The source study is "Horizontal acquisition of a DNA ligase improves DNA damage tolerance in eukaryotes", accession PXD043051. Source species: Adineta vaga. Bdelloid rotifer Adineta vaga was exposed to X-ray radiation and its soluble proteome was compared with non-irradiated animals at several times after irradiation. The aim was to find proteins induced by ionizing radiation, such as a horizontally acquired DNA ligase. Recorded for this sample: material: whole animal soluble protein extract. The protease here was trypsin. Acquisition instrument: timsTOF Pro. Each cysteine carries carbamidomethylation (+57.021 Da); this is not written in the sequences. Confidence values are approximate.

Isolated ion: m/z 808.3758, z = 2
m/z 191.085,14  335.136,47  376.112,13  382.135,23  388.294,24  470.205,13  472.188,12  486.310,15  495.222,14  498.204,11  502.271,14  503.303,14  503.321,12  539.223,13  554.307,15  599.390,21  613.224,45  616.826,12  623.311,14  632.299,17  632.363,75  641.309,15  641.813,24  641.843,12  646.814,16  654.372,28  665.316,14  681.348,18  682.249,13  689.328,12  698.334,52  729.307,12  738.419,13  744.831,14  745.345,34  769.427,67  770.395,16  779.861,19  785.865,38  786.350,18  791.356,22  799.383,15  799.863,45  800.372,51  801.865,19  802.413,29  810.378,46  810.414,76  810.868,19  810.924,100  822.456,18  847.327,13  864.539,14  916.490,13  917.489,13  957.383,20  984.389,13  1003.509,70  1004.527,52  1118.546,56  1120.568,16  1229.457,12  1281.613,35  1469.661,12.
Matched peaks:
388.294	y3 +LKK
503.321	y4 +D
632.363	y5 +E
769.427	y6 +H
916.490	y7 +F
502.271	y8²⁺ +S
1118.546	y9 +D
1281.613	y10 +Y
641.309	y10²⁺
698.334	y11²⁺ +N
779.861	y12²⁺ +Y
335.136	b3 +GYN
498.204	b4 +Y
613.224	b5 +D
847.327	b7 +SF
984.389	b8 +H
632.299	y10-H2O²⁺
689.328	y11-H2O²⁺
682.249	b6-H2O
470.205	a4
799.863	p-NH3²⁺
382.135	internal HED
495.222	internal HEDL
641.813	y10²⁺ isotope
917.489	y7 isotope
Plausible peptides:
1) GYNYDSFHEDLKK: 99%
Chemical formula: C73H102N18O24
Calculated monoisotopic mass: 1614.7314 Da
Precursor error: +3.5 ppm
Intensity explained: 42%
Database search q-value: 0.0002
Measured neutral mass: 1614.737 Da